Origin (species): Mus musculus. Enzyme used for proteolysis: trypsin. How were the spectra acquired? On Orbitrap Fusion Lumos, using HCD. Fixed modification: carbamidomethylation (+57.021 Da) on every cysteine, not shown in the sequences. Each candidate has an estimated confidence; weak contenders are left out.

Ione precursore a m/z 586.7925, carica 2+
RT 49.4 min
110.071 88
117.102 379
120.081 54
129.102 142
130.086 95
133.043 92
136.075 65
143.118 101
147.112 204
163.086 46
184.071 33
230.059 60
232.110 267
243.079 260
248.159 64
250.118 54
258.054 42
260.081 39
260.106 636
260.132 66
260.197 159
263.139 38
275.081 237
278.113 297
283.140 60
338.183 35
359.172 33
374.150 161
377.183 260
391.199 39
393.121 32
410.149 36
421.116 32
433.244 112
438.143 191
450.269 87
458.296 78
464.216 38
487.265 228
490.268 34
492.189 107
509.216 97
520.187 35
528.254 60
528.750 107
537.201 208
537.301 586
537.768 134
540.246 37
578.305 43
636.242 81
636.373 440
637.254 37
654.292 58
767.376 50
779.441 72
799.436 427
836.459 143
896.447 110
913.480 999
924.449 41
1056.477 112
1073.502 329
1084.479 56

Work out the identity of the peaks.
y1 +K: 147.11
y2 +I: 260.20
y3 +W[+3.9949]: 450.27
y4 +S: 537.30
y5 +V: 636.37
y6 +Y: 799.44
y7 +N: 913.48
y8 +C: 1073.50
b2 +VC: 260.11
b3 +N: 374.15
y1-H2O: 129.10
y1-NH3: 130.09
y3-NH3: 433.24
y7-NH3: 896.45
y8-NH3: 1056.48
y8-H2O²⁺: 528.25
y8-NH3²⁺: 528.75
b4-NH3: 520.19
a2: 232.11
int NY-CO: 250.12
int YV: 263.14
int CN: 275.08
int NY: 278.11
int NYV: 377.18
int SW[+3.9949]I: 391.20
int CNY: 438.14
int NYVS: 464.22
int VSW[+3.9949]I: 490.27
int YVSW[+3.9949]: 540.25
C(cam) immonium: 133.04
Y immonium: 136.08

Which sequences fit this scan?
VCNYVSW[+3.9949]IK [90%]